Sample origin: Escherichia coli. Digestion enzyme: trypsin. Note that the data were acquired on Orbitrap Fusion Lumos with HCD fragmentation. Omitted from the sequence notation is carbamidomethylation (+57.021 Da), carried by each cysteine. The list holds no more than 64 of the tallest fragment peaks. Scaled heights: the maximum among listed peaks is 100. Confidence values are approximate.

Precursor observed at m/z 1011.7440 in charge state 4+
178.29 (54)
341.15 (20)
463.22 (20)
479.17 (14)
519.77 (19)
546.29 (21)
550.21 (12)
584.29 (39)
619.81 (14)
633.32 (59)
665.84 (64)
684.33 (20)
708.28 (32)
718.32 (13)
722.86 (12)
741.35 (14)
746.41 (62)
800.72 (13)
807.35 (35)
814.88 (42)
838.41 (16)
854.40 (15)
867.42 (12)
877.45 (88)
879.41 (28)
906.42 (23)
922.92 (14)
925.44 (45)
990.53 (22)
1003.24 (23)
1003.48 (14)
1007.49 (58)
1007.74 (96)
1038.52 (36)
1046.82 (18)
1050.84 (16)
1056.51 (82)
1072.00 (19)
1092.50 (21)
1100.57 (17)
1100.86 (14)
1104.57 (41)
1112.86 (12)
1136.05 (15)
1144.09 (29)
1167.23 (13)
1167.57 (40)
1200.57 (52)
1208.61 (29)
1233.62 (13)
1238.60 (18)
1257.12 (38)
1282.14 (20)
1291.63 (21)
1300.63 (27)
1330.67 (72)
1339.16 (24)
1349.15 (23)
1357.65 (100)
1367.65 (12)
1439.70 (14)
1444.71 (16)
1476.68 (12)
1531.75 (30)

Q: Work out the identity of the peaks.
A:
546.29 → y4+
633.32 → y5+ +S
746.41 → y6+ +L
877.45 → y7+ +M
990.53 → y8+ +L
1104.57 → y9+ +N
1233.62 → y10+ +E
1330.67 → y11+ +P
665.84 → y11++
1444.71 → y12+ +N
722.86 → y12++
1531.75 → y13+ +S
1100.57 → y20++
1144.09 → y21++ +S
1208.61 → y22++ +E
1282.14 → y23++ +F
1339.16 → y24++ +N
854.40 → b8+
925.44 → b9+ +A
463.22 → b9++
1038.52 → b10+ +I
519.77 → b10++
1167.57 → b11+ +E
584.29 → b11++
1238.60 → b12+ +A
619.81 → b12++
1367.65 → b13+ +E
684.33 → b13++
741.35 → b14++ +N
814.88 → b15++ +F
879.41 → b16++ +E
922.92 → b17++ +S
1072.00 → b21++
1136.05 → b22++ +K
1200.57 → b23++ +E
800.72 → b23+++
1257.12 → b24++ +I
838.41 → b24+++
1300.63 → b25++ +S
867.42 → b25+++
1357.65 → b26++ +N
1056.51 → b30+++
1291.63 → b25-H2O++
1349.15 → b26-NH3++
1007.49 → precursor-NH3++++
341.15 → internal NPE
1007.74 → precursor-NH3++++ isotope

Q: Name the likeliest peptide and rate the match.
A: {"RPPSSDVDAIEAENFESGGALKEISNPENLMLSEELR": "95%"}

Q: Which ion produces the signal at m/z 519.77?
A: Peak at m/z 519.77, assigned b10++: the first 10 residues (RPPSSDVDAI), charge 2+.

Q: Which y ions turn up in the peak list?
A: y4, y5, y6, y7, y8, y9, y10, y11, y12, y13, y20, y21, y22, y23 and y24.

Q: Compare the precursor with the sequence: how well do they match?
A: Computed m/z 1011.7430, giving +1.0 ppm error.

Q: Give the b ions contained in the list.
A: b8, b9, b10, b11, b12, b13, b14, b15, b16, b17, b21, b22, b23, b24, b25, b26 and b30.